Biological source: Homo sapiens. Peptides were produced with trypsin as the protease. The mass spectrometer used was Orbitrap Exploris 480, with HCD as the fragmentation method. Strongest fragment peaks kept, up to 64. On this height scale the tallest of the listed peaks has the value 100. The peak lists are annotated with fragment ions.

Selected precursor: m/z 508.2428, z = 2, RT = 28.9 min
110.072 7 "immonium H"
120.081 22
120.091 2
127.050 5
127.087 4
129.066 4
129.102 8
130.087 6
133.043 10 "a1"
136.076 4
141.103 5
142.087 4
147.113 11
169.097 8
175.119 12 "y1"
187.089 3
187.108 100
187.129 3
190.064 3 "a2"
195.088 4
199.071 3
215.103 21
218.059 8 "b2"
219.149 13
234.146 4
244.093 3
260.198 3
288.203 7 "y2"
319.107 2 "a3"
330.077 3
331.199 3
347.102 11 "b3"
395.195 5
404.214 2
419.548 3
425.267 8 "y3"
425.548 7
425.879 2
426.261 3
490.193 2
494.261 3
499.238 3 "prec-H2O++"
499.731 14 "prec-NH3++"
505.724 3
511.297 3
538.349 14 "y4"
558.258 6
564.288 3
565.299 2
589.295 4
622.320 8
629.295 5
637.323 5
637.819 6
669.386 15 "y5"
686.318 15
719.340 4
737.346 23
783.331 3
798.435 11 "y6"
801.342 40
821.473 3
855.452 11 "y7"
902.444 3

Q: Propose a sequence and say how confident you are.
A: C[+57.0215]GEMLHIR [0.99]

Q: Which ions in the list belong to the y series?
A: y1, y2, y3, y4, y5, y6 and y7.

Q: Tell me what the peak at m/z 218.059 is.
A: Assignment for m/z 218.059: b2, i.e. the first 2 residues (CG), charge 1+.

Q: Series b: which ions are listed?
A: b2 and b3.